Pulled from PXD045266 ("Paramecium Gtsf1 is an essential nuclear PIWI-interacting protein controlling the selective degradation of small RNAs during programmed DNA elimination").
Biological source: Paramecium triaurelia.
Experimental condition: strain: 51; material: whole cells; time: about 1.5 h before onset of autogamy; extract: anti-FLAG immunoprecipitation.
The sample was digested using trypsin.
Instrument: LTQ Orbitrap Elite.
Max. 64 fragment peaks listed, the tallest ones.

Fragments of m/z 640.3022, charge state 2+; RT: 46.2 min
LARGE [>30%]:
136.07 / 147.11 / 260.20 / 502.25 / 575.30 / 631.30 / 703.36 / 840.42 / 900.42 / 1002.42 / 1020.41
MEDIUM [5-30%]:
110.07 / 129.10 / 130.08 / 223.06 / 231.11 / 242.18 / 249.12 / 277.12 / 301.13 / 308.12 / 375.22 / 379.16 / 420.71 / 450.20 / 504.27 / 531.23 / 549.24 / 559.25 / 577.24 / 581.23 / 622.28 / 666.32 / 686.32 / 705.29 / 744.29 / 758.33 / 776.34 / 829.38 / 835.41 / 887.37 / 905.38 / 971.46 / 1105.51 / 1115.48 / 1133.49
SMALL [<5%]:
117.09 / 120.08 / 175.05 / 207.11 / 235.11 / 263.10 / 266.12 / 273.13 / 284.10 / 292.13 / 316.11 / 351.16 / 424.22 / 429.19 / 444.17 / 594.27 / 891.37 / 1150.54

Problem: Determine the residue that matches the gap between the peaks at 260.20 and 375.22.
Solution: Gap of 115.02 observed, consistent with residue mass 115.03 for aspartate (D).

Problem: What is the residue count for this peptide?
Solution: It contains 10 residues.

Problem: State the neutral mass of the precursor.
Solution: It comes to 1278.590 Da, via (m/z − 1.00728) × 2.

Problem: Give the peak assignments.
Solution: 147.11 y1; 260.20 y2; 375.22 y3; 504.27 y4; 575.30 y5; 703.36 y6; 840.42 y7; 420.71 y7 2+; 502.25 y8 2+; 277.12 b2; 577.24 b4; 776.34 b6; 905.38 b7; 1020.41 b8; 1133.49 b9; 129.10 y1-H2O; 130.08 y1-NH3; 242.18 y2-H2O; 758.33 b6-H2O; 887.37 b7-H2O; 1115.48 b9-H2O; 249.12 a2; 549.24 a4; 631.30 precursor-H2O 2+; 266.12 HQ internal; 273.13 YH-CO internal; 301.13 YH internal; 316.11 AED internal; 429.19 YHQ internal; 444.17 QAED internal; 110.07 Imm-H; 120.08 Imm-F; 136.07 Imm-Y

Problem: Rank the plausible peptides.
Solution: EFYHQAEDLK [confident, 99%]

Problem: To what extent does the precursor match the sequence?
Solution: Referenced to the computed m/z of 640.3013, the error is +1.4 ppm.

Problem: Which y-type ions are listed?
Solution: y1, y2, y3, y4, y5, y6, y7 and y8.